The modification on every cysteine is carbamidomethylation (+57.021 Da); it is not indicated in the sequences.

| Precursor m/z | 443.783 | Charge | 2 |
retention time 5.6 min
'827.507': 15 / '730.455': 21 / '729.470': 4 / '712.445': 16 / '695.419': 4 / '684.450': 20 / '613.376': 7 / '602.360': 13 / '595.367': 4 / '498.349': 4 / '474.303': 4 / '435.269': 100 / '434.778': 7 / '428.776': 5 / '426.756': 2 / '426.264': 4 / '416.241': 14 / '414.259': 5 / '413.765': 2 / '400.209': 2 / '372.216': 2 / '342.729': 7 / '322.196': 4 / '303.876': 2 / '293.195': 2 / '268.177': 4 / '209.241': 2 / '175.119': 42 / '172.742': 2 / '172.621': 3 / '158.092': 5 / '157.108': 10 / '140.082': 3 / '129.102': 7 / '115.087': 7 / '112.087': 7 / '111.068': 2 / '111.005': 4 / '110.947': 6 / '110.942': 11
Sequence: RKQISVR (confidence 99%)
Chemical formula: C37H71N15O10; Cleavages seen: 5 of 6; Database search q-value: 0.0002; Residues whose order the peaks leave open: I4-S5
Labelled peaks: Imm-R-NH3 = 112.09; y1-H2O+ = 157.11; y1-NH3+ = 158.09; y1+ = 175.12; b2-NH3+ = 268.18; prec-H2O++ = 434.78; prec-NH3++ = 435.27; y4+ = 474.30; b5-H2O+ = 595.37; y5+ = 602.36; b5+ = 613.38; a6+ = 684.45; b6-NH3+ = 695.42; b6+ = 712.45; y6+ = 730.46

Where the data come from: Species sampled: Homo sapiens. Sample details: material: right atrium biopsy; clinical group: mitral valve regurgitation; fraction: 11. The proteins were cleaved with trypsin. Fragmentation by HCD; spectra measured on Q Exactive.